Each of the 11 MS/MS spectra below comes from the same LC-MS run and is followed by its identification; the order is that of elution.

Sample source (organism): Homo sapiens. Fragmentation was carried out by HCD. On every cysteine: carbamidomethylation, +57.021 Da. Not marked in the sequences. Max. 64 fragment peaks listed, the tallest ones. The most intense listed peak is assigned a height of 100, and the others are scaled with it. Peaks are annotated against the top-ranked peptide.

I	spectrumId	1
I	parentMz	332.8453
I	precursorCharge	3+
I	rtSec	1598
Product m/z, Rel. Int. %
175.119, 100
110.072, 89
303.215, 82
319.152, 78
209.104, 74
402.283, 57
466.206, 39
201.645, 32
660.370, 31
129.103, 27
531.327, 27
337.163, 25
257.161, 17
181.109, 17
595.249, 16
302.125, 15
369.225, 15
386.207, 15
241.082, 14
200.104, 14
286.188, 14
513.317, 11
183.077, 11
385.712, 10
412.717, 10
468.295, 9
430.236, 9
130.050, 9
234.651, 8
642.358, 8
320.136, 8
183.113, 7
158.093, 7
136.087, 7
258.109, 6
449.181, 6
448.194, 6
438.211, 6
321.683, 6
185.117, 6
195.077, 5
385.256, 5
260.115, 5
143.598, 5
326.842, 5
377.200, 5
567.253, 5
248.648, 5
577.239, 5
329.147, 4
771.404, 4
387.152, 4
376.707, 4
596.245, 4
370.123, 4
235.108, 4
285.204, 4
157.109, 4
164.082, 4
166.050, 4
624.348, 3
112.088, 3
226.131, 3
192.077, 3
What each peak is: 175.119 y1 +R, 303.215 y2 +K, 402.283 y3 +V, 201.645 y3^2, 531.327 y4 +E, 660.370 y5 +E, 430.236 y7^2 +AQ, 209.104 b2 +HA, 337.163 b3 +Q, 466.206 b4 +E, 595.249 b5 +E, 157.109 y1-H2O, 158.093 y1-NH3, 285.204 y2-H2O, 286.188 y2-NH3, 143.598 y2-NH3^2, 385.256 y3-NH3, 513.317 y4-H2O, 257.161 y4-H2O^2, 642.358 y5-H2O, 321.683 y5-H2O^2, 771.404 y6-NH3, 385.712 y6-H2O^2, 386.207 y6-NH3^2, 319.152 b3-H2O, 320.136 b3-NH3, 448.194 b4-H2O, 449.181 b4-NH3, 577.239 b5-H2O, 181.109 a2, 438.211 a4, 567.253 a5, 326.842 parent-H2O^3, 200.104 int AQ, 258.109 int QE, 329.147 int AQE, 387.152 int QEE, 110.072 imm. H, 112.088 imm. R-NH3
Suggested sequence: HAQEEVKR
Assignment confidence: high
Explained intensity: 82%
Measured neutral mass: 995.514 Da
Residues the ladder does not order: none

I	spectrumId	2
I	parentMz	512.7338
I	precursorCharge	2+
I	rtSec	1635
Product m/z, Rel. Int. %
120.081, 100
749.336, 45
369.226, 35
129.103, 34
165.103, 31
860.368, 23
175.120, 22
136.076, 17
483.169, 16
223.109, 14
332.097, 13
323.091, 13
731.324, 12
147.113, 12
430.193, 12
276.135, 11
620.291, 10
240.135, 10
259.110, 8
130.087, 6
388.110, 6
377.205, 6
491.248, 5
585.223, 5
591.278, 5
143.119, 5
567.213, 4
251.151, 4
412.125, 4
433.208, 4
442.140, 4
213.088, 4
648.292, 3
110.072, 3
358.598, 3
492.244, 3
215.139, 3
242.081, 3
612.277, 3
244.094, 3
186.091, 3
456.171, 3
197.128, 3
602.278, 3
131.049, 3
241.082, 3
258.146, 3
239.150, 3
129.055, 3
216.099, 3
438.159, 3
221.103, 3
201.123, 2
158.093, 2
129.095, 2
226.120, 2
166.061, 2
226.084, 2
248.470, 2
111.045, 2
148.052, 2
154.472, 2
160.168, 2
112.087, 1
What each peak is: 147.113 y1 +K, 377.205 y3 +TE, 491.248 y4 +N, 620.291 y5 +E, 749.336 y6 +E, 276.135 b2 +FQ, 129.103 y1-H2O, 130.087 y1-NH3, 258.146 y2-H2O, 602.278 y5-H2O, 731.324 y6-H2O, 860.368 y7-NH3, 430.193 y7-H2O^2, 259.110 b2-NH3, 216.099 int NT, 226.084 int EN-H2O, 244.094 int EN, 120.081 imm. F
Suggested sequence: FQEENTEK
Assignment confidence: high
Explained intensity: 51%
Measured neutral mass: 1023.453 Da
Residues the ladder does not order: F1-Q2, T6-E7

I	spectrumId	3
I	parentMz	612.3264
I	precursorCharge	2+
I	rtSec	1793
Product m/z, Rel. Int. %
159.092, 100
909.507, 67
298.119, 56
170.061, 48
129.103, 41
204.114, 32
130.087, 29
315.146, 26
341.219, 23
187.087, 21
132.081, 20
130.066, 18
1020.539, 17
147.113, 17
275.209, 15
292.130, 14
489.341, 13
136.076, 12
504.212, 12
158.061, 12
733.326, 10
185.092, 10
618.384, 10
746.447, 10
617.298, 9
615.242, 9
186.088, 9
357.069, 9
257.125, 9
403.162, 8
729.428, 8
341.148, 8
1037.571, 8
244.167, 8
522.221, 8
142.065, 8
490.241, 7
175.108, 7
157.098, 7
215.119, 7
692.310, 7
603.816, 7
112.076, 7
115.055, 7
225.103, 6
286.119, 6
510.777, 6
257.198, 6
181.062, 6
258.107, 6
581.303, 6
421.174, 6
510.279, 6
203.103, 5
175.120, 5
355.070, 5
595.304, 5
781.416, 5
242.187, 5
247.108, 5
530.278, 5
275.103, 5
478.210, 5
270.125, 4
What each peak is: 147.113 y1 +K, 275.209 y2 +K, 489.341 y4 +TI, 618.384 y5 +E, 746.447 y6 +Q, 909.507 y7 +Y, 1037.571 y8 +Q, 315.146 b2 +WQ, 478.210 b3 +Y, 129.103 y1-H2O, 130.087 y1-NH3, 257.198 y2-H2O, 1020.539 y8-NH3, 510.279 y8-H2O^2, 510.777 y8-NH3^2, 298.119 b2-NH3, 603.816 parent-NH3^2, 242.187 int IK, 258.107 int QE, 292.130 int QY, 403.162 int YQE-H2O, 421.174 int YQE, 522.221 int YQET, 136.076 imm. Y, 159.092 imm. W
Suggested sequence: WQYQETIKK
Assignment confidence: high
Explained intensity: 55%
Measured neutral mass: 1222.638 Da
Residues the ladder does not order: T6-I7

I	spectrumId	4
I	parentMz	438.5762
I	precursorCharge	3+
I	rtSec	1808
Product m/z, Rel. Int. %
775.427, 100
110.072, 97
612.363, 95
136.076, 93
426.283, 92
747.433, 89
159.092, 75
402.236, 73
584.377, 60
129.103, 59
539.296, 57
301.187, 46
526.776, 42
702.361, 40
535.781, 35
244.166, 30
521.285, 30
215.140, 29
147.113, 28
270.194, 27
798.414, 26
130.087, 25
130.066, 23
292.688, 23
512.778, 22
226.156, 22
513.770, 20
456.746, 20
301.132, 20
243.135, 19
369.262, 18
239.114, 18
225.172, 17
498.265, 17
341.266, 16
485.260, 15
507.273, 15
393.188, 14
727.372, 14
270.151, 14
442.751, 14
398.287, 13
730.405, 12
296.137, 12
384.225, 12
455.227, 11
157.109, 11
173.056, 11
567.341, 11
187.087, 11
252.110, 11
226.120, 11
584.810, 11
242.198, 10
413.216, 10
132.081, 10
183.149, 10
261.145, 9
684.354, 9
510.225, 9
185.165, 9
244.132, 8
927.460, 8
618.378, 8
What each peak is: 147.113 y1 +K, 244.166 y2 +P, 301.187 y3 +G, 402.236 y4 +T, 539.296 y5 +H, 270.151 y5^2, 702.361 y6 +Y, 270.194 b2 +RI, 369.262 b3 +V, 426.283 b4 +G, 612.363 b5 +W, 775.427 b6 +Y, 456.746 b7^2 +H, 507.273 b8^2 +T, 535.781 b9^2 +G, 129.103 y1-H2O, 130.087 y1-NH3, 226.156 y2-H2O, 384.225 y4-H2O, 521.285 y5-H2O, 261.145 y5-H2O^2, 684.354 y6-H2O, 498.265 b8-H2O^2, 526.776 b9-H2O^2, 242.198 a2, 341.266 a3, 398.287 a4, 747.433 a6, 239.114 int HT, 296.137 int HTG, 301.132 int YH, 393.188 int HTGP, 110.072 imm. H, 136.076 imm. Y, 159.092 imm. W
Suggested sequence: RIVGWYHTGPK
Assignment confidence: high
Explained intensity: 75%
Measured neutral mass: 1312.707 Da
Residues the ladder does not order: R1-I2

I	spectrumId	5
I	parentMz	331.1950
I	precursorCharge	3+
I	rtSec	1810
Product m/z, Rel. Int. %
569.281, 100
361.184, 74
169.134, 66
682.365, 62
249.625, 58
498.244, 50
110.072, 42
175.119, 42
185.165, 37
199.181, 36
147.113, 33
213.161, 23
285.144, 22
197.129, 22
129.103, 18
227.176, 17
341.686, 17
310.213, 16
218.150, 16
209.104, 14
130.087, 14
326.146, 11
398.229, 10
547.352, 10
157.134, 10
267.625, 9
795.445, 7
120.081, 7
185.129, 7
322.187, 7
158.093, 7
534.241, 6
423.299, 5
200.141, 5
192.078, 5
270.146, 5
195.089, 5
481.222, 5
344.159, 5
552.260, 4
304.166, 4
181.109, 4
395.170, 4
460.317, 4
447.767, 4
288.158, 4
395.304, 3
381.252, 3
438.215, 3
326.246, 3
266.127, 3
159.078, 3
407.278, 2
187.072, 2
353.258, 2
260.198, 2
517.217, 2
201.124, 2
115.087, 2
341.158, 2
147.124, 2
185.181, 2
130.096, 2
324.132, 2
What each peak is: 175.119 y1 +R, 304.166 y2 +E, 361.184 y3 +G, 498.244 y4 +H, 249.625 y4^2, 569.281 y5 +A, 285.144 y5^2, 682.365 y6 +L, 341.686 y6^2, 795.445 y7 +L, 398.229 y7^2, 447.767 y8^2 +V, 197.129 b2 +PV, 310.213 b3 +L, 423.299 b4 +L, 158.093 y1-NH3, 344.159 y3-NH3, 481.222 y4-NH3, 552.260 y5-NH3, 169.134 a2, 395.304 a4, 157.134 int LA-CO, 159.078 int GE-CO, 181.109 int AH-CO, 185.129 int LA, 185.165 int VL-CO, 187.072 int GE, 195.089 int HG, 199.181 int LL-CO, 209.104 int AH, 213.161 int VL, 227.176 int LL, 266.127 int AHG, 322.187 int LAH, 324.132 int HGE, 326.246 int VLL, 395.170 int AHGE, 110.072 imm. H
Suggested sequence: PVLLAHGER
Assignment confidence: high
Explained intensity: 83%
Measured neutral mass: 990.563 Da
Residues the ladder does not order: none

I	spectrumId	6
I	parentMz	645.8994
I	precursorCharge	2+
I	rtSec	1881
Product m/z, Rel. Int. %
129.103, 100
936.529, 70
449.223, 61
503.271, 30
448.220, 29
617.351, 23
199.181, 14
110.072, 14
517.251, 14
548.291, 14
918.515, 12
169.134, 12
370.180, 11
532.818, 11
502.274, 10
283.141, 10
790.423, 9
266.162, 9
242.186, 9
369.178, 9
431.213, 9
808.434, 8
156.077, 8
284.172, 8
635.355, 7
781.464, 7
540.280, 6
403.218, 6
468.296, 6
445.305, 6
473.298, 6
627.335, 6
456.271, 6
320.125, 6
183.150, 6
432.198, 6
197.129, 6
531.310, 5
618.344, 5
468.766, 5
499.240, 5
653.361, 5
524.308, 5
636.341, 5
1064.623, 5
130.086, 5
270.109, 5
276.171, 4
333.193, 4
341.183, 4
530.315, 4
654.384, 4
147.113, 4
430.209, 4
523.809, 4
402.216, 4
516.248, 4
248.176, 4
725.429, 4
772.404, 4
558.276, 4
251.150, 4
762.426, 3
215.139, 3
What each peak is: 147.113 y1 +K, 284.172 y2 +H, 468.296 y4 +AL, 654.384 y6 +SV, 725.429 y7 +A, 936.529 y9 +PN, 468.766 y9^2, 1064.623 y10 +K, 532.818 y10^2, 129.103 y1-H2O, 130.086 y1-NH3, 266.162 y2-H2O, 918.515 y9-H2O, 523.809 y10-H2O^2, 524.308 y10-NH3^2, 199.181 a2, 283.141 int PNA, 540.280 int PNASVA, 110.072 imm. H
Suggested sequence: LLKPNASVALHK
Assignment confidence: high
Explained intensity: 42%
Measured neutral mass: 1289.784 Da
Residues the ladder does not order: P4-N5, S7-V8, A9-L10

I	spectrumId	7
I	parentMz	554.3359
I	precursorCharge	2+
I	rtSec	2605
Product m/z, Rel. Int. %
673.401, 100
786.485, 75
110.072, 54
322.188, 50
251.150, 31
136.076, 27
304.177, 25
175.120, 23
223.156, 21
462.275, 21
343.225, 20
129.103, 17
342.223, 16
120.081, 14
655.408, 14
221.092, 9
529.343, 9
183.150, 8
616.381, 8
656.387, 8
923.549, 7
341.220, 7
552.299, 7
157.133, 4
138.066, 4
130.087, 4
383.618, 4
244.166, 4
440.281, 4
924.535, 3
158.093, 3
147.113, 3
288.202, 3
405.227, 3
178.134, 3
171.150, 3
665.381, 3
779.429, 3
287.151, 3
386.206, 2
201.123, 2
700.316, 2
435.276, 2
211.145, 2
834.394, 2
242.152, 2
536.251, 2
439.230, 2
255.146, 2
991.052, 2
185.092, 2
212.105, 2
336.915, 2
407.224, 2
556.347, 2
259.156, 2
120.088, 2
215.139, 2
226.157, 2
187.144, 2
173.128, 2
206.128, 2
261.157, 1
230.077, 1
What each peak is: 175.120 y1 +R, 288.202 y2 +L, 529.343 y4 +QL, 616.381 y5 +S, 673.401 y6 +G, 786.485 y7 +L, 923.549 y8 +H, 462.275 y8^2, 322.188 b3 +ALH, 435.276 b4 +L, 158.093 y1-NH3, 304.177 b3-H2O, 157.133 a2, 223.156 int LH-CO, 242.152 int QL, 251.150 int LH, 386.206 int LGSQ, 110.072 imm. H
Suggested sequence: ALHLGSQLLR
Assignment confidence: high
Explained intensity: 66%
Measured neutral mass: 1106.657 Da
Residues the ladder does not order: A1-L2, Q7-L8

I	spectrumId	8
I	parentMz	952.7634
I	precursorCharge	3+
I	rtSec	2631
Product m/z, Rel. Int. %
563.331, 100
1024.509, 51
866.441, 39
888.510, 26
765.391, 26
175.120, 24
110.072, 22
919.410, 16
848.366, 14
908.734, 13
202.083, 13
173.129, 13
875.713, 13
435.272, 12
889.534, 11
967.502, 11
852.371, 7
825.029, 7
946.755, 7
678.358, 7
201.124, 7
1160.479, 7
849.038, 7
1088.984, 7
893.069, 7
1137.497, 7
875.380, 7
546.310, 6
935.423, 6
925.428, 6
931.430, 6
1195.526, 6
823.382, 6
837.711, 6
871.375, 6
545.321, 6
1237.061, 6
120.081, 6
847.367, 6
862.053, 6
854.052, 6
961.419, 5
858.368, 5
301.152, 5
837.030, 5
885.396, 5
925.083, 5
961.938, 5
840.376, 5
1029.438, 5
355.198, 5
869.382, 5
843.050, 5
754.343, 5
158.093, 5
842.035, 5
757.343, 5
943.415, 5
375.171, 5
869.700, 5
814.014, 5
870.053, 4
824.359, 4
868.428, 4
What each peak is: 175.120 y1 +R, 435.272 y3 +FL, 563.331 y4 +Q, 678.358 y5 +D, 765.391 y6 +S, 866.441 y7 +T, 1024.509 y9 +GT, 158.093 y1-NH3, 545.321 y4-H2O, 546.310 y4-NH3, 931.430 parent-CH4SO^3, 946.755 parent-H2O^3, 173.129 int TV-CO, 201.124 int TV, 202.083 int NS, 110.072 imm. H, 120.081 imm. F
Suggested sequence: SVCHTATVIANSFM[Oxidation]HCGTTSDQFLR
Assignment confidence: fairly high
Explained intensity: 52%
Measured neutral mass: 2855.268 Da
Residues the ladder does not order: S1-C16, G17-T18, F23-L24

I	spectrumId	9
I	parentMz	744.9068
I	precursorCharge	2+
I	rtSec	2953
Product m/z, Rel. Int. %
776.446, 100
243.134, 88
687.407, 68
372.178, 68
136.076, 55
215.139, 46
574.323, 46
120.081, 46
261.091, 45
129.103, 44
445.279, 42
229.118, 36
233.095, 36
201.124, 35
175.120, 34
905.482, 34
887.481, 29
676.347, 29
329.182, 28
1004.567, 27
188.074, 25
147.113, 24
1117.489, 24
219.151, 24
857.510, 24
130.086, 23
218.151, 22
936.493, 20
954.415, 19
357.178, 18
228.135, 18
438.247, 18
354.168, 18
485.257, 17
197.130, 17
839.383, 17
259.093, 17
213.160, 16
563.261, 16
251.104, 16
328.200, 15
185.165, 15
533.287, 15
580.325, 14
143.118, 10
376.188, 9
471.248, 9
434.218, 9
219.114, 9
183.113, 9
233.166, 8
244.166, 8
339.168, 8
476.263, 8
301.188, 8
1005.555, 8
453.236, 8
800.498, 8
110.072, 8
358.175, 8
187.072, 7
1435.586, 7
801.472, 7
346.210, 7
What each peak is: 147.113 y1 +K, 244.166 y2 +P, 301.188 y3 +G, 438.247 y4 +H, 580.325 y6 +AA, 776.446 y8 +PV, 905.482 y9 +E, 1004.567 y10 +V, 243.134 b2 +IE, 372.178 b3 +E, 485.257 b4 +L, 129.103 y1-H2O, 130.086 y1-NH3, 887.481 y9-H2O, 354.168 b3-H2O, 215.139 a2, 471.248 int EELV, 476.263 int PVAAH, 533.287 int PVAAHG, 110.072 imm. H
Suggested sequence: IEELVEPVAAHGPK
Assignment confidence: high
Explained intensity: 39%
Measured neutral mass: 1487.799 Da
Residues the ladder does not order: I1-E2, P7-V8

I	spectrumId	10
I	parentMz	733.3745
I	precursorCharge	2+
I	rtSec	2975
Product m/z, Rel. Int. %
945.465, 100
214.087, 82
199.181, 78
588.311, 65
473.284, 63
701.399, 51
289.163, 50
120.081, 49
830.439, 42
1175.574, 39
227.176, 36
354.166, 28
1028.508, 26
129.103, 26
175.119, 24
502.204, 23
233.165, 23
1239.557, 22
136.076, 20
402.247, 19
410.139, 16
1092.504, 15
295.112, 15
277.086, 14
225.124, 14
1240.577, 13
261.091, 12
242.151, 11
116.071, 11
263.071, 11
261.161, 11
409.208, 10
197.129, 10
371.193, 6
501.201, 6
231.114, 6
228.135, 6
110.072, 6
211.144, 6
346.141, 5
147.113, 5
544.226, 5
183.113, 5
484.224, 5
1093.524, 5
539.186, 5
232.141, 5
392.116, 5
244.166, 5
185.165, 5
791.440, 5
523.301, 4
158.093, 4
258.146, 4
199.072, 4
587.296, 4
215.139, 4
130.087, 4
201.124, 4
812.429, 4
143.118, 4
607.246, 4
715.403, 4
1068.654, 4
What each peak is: 175.119 y1 +R, 232.141 y2 +G, 289.163 y3 +G, 402.247 y4 +I, 473.284 y5 +A, 588.311 y6 +D, 701.399 y7 +I, 830.439 y8 +E, 945.465 y9 +D, 1092.504 y10 +M[Oxidation], 227.176 b2 +II, 158.093 y1-NH3, 812.429 y8-H2O, 1028.508 y10-CH4SO, 1175.574 y11-CH4SO, 199.181 a2, 228.135 int IGG, 233.165 int IF-CO, 242.151 int AIG, 261.161 int IF, 263.071 int M[Oxidation]D, 295.112 int FM[Oxidation], 392.116 int M[Oxidation]DE, 410.139 int FM[Oxidation]D, 120.081 imm. F
Suggested sequence: IIFM[Oxidation]DEIDAIGGR
Assignment confidence: high
Explained intensity: 65%
Measured neutral mass: 1464.734 Da
Residues the ladder does not order: none

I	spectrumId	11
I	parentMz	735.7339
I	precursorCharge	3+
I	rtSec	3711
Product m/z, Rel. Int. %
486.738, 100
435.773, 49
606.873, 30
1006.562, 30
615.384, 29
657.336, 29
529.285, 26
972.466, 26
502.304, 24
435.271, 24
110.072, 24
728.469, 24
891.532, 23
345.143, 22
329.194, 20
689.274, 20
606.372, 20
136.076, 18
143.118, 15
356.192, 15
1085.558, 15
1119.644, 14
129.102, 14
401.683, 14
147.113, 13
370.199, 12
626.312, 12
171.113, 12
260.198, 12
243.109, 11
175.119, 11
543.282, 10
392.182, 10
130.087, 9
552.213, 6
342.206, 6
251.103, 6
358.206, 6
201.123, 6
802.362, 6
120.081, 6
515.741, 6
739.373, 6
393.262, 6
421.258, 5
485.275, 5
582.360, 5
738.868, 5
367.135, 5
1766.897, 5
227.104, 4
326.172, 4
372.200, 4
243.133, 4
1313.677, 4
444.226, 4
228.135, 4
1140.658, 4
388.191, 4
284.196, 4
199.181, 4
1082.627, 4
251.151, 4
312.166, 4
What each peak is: 147.113 y1 +K, 260.198 y2 +L, 502.304 y4 +NQ, 615.384 y5 +L, 728.469 y6 +L, 891.532 y7 +Y, 1006.562 y8 +D, 1119.644 y9 +I, 171.113 b2 +GL, 284.196 b3 +I, 421.258 b4 +H, 372.200 b7^2 +ANH, 972.466 b10 +GGD, 486.738 b10^2, 1085.558 b11 +I, 543.282 b11^2, 657.336 b13^2 +ID, 738.868 b14^2 +Y, 129.102 y1-H2O, 130.087 y1-NH3, 485.275 y4-NH3, 143.118 a2, 393.262 a4, 228.135 int LN, 243.109 int NQ, 251.151 int IH, 342.206 int DII, 356.192 int LNQ, 367.135 int HGGD, 392.182 int IDY, 435.271 int LIHA, 110.072 imm. H, 136.076 imm. Y, 739.373 b14^2 13C
Suggested sequence: GLIHANHGGDIIDYLLNQLK via the M+1 peak
Assignment confidence: fairly high
Explained intensity: 63%
Measured neutral mass: 2204.180 Da (M+1 peak)
Residues the ladder does not order: G1-L2, A5-H7, G8-D10, N17-Q18